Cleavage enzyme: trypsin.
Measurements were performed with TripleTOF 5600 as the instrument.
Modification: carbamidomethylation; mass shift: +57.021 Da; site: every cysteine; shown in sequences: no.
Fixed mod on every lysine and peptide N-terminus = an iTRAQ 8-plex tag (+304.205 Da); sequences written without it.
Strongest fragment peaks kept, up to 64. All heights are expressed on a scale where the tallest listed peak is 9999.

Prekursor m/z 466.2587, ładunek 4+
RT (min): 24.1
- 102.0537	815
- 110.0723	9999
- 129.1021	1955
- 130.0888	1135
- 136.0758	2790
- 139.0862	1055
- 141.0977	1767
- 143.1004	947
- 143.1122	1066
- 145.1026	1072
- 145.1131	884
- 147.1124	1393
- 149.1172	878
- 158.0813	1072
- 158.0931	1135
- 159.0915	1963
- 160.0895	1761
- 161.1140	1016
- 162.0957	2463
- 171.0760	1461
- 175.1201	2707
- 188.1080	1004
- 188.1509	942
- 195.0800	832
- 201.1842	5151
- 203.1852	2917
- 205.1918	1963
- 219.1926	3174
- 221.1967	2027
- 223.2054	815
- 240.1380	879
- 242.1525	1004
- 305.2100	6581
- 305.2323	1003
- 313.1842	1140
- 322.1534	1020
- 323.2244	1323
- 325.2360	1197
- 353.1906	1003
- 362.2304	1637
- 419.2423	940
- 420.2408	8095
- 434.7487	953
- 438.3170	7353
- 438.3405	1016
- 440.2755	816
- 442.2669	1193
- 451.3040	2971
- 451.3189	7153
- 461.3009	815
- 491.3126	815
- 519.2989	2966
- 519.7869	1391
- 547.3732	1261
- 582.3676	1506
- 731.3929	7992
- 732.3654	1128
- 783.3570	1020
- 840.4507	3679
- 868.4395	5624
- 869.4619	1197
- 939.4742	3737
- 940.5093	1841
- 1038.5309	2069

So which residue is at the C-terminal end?
K = lysine.

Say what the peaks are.
451.3189 y1+; 582.3676 y2+; 420.2408 b1+; 519.2989 b2+; 731.3929 b4+; 868.4395 b5+; 939.4742 b6+; 519.7869 b7++; 491.3126 a2+; 840.4507 a5+; 102.0537 E immonium; 110.0723 H immonium

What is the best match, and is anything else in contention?
DVPDHAVLEMK, probability 99%

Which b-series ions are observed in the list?
b1, b2, b4, b5, b6 and b7.

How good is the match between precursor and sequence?
Against the calculated m/z of 466.2630, the error is -9.2 ppm.

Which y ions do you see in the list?
y1 and y2.